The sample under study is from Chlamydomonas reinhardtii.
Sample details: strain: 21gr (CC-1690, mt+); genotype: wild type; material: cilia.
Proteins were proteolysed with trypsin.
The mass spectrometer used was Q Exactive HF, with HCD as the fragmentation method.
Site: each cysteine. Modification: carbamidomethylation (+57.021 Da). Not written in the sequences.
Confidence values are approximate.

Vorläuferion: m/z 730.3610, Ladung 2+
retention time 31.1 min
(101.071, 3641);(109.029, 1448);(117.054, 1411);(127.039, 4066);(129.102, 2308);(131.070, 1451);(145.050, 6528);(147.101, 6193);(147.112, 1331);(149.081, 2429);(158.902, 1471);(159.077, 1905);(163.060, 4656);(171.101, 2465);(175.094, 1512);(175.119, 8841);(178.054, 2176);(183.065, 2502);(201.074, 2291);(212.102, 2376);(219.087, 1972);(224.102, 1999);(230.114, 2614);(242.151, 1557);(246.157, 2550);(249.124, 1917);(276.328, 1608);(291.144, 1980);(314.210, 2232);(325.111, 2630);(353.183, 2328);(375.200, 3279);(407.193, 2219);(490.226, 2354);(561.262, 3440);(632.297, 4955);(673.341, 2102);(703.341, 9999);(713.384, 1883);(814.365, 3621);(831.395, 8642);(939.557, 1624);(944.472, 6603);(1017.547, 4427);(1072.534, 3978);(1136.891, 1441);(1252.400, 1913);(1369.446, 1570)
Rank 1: ASTQQLQAAADEAR
Estimated confidence: very high, 99%
Theoretical neutral mass: 1458.7063 Da
Bonds covered: 11 of 13
Observed mass: 1458.707 Da
Residues the ladder does not order: A1-S2, T3-Q4
Marked peaks:
(101.071, 3641) <Q immonium>;(109.029, 1448) <unknown>;(117.054, 1411) <unknown>;(127.039, 4066) <unknown>;(129.102, 2308) <unknown>;(131.070, 1451) <unknown>;(145.050, 6528) <unknown>;(147.101, 6193) <unknown>;(147.112, 1331) <unknown>;(149.081, 2429) <unknown>;(158.902, 1471) <unknown>;(159.077, 1905) <b(2)>;(163.060, 4656) <unknown>;(171.101, 2465) <unknown>;(175.094, 1512) <unknown>;(175.119, 8841) <y(1)>;(178.054, 2176) <unknown>;(183.065, 2502) <unknown>;(201.074, 2291) <unknown>;(212.102, 2376) <internal-TQ-H2O>;(219.087, 1972) <unknown>;(224.102, 1999) <unknown>;(230.114, 2614) <internal-TQ>;(242.151, 1557) <internal-QL>;(246.157, 2550) <y(2)>;(249.124, 1917) <unknown>;(276.328, 1608) <unknown>;(291.144, 1980) <unknown>;(314.210, 2232) <unknown>;(325.111, 2630) <unknown>;(353.183, 2328) <unknown>;(375.200, 3279) <y(3)>;(407.193, 2219) <y(8)-H2O²⁺>;(490.226, 2354) <y(4)>;(561.262, 3440) <y(5)>;(632.297, 4955) <y(6)>;(673.341, 2102) <unknown>;(703.341, 9999) <y(7)>;(713.384, 1883) <unknown>;(814.365, 3621) <y(8)-NH3>;(831.395, 8642) <y(8)>;(939.557, 1624) <unknown>;(944.472, 6603) <y(9)>;(1017.547, 4427) <unknown>;(1072.534, 3978) <y(10)>;(1136.891, 1441) <unknown>;(1252.400, 1913) <unknown>;(1369.446, 1570) <unknown>